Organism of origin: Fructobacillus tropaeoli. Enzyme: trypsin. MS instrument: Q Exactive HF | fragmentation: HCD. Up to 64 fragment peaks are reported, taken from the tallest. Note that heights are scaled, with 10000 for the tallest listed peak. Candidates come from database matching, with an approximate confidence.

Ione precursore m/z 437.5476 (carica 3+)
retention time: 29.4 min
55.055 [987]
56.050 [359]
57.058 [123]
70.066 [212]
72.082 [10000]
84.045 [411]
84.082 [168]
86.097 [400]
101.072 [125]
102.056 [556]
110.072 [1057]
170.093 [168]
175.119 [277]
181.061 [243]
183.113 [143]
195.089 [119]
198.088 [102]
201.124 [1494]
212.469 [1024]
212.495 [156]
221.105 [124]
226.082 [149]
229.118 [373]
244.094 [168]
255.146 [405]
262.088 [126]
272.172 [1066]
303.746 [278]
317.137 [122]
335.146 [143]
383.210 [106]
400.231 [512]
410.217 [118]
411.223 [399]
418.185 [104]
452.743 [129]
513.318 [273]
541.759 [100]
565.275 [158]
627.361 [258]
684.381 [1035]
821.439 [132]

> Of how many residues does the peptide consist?
11 amino acid residues.

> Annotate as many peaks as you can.
y1 at 175.119, y2 at 272.172, y3 at 400.231, y4 at 513.318, y5 at 627.361, y6 at 684.381, y7 at 821.439, y7²⁺ at 411.223, y9²⁺ at 541.759, b2 at 229.118, y2-NH3 at 255.146, a2 at 201.124, int(HG) at 195.089, int(EN-H2O) at 226.082, int(EN) at 244.094, int(NM(+15.99)) at 262.088, imm(P) at 70.066, imm(V) at 72.082, imm(E-H2O) at 84.045, imm(L/I) at 86.097, imm(Q) at 101.072, imm(E) at 102.056, imm(H) at 110.072

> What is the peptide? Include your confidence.
VENM(+15.99)HGNIQPR
Assignment confidence: 0.99
Close rivals: -

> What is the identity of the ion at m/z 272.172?
The signal at m/z 272.172 corresponds to y2, namely the last 2 residues (PR), charge 1+.

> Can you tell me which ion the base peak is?
m/z 72.082 is identified as imm(V), representing the immonium ion of valine.

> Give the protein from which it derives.
Lipid II:glycine glycyltransferase (Peptidoglycan interpeptide bridge formation enzyme) (FmhB) (R53137_KAKDMLNK_00751, A0ABN9YS09), residues 134 to 144; the same sequence is also encoded elsewhere (other genes: 1).

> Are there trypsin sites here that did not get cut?
No.